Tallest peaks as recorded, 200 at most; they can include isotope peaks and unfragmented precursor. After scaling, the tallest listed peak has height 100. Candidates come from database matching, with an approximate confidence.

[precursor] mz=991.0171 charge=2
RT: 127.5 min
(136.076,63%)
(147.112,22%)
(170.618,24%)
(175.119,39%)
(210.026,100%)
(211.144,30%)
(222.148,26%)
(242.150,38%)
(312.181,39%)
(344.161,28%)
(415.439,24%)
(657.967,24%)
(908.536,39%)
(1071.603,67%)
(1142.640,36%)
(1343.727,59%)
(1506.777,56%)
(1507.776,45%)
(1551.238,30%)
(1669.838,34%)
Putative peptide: IPTYYNSAYELIQLHR (near certain)
Modified residues: none
Error: +4.6 ppm
Explained intensity: 66%
Protein match: Uncharacterized protein (LtaPh_2702300, A0A640KIW7)
Location: 23-38
Order not fixed by the main ion series: I1-P2, T3-Y4, N6-S7, E10-L14
Explained peaks:
136.076,imm Y
175.119,y1
211.144,b2
242.150,IQ internal
312.181,y2
908.536,y7
1071.603,y8
1142.640,y9
1343.727,y11
1506.777,y12
1507.776,y12 13C
1669.838,b14

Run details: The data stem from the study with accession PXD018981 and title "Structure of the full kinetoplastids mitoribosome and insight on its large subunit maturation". The study covers Leishmania tarentolae and Trypanosoma cruzi cruzi. The enzyme used for digestion was trypsin. Measured on Q Exactive (HCD).